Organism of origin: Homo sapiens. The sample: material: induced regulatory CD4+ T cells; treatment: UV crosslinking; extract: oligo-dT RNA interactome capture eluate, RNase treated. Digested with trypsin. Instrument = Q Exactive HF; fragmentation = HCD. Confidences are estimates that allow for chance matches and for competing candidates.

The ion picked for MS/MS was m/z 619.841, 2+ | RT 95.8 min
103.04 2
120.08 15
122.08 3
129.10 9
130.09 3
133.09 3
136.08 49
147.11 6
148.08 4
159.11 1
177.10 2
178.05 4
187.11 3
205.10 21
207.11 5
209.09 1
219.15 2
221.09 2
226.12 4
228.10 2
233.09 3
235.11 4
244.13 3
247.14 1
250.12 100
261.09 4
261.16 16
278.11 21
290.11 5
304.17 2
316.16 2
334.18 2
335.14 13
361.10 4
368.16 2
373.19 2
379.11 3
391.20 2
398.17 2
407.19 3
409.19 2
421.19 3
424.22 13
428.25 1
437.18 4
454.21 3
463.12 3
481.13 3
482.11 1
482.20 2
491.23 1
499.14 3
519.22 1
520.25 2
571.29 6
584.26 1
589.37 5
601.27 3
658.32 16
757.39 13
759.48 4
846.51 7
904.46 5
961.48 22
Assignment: ASSFSGISILTR
Conf.: 90%
Modifications: none
Bond coverage: 3 of 11
Source protein: R3H domain-containing protein 2 (R3HDM2, Q9Y2K5)
Organism: Homo sapiens
Order taken from the database: A1-F4, G6-I7, S8-R12
Assigned peaks: 120.08 F immonium | 846.51 y8 | 589.37 y5 | 759.48 y7 | 228.10 b3-H2O | 519.22 b6-H2O